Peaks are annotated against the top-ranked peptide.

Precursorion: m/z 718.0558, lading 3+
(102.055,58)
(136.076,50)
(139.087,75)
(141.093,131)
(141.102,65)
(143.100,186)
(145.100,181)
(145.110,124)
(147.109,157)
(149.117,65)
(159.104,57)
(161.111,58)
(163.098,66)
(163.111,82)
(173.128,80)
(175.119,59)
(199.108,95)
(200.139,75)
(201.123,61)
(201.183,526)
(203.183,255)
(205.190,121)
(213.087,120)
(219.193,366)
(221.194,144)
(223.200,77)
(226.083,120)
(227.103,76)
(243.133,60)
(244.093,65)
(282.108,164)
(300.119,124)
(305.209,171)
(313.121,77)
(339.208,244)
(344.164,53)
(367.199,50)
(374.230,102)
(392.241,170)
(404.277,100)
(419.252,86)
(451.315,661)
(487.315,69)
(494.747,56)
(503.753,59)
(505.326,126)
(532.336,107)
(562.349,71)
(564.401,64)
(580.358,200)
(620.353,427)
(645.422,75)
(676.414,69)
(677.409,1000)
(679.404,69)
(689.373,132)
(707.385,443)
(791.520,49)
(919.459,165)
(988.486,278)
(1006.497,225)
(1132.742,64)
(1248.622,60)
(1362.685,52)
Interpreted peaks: 451.315 = y1 +K[iTRAQ8plex], 580.358 = y2 +E, 677.409 = y3 +P, 339.208 = y3^2, 392.241 = b1 +[iTRAQ8plex]-S, 505.326 = b2 +I, 620.353 = b3 +D, 707.385 = b4 +S, 919.459 = b6 +PD, 1006.497 = b7 +S, 1248.622 = b9 +LE, 562.349 = y2-H2O, 487.315 = b2-H2O, 689.373 = b4-H2O, 988.486 = b7-H2O, 173.128 = int. SL-CO, 199.108 = int. PE-CO, 201.123 = int. SL, 213.087 = int. PD, 226.083 = int. EN-H2O, 227.103 = int. PE, 243.133 = int. LE, 244.093 = int. EN, 282.108 = int. DSP-H2O, 300.119 = int. DSP, 102.055 = immonium E, 305.209 = tag ion
Call: [iTRAQ8plex]-SIDSPDSLENIPEK[iTRAQ8plex]
Confidence: 99%
Lower-ranked matches: none in contention
Chemical formula: C79[13C]14H154N22[15N]2O33
Monoisotopic mass: 2151.1521 Da
Mass error: -3.0 ppm
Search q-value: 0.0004
Measured neutral mass: 2151.146 Da

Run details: Derived from Homo sapiens. The study looks for proteins that differ in uterosacral ligament connective tissue between women with pelvic organ prolapse and control women. Tissue from four prolapse patients and four controls was labelled with iTRAQ, and the labelled samples were pooled and analysed together; candidates were checked by western blot. Sample conditions: material: uterosacral ligament connective tissue. Digestion protease: trypsin. MS instrument: Q Exactive.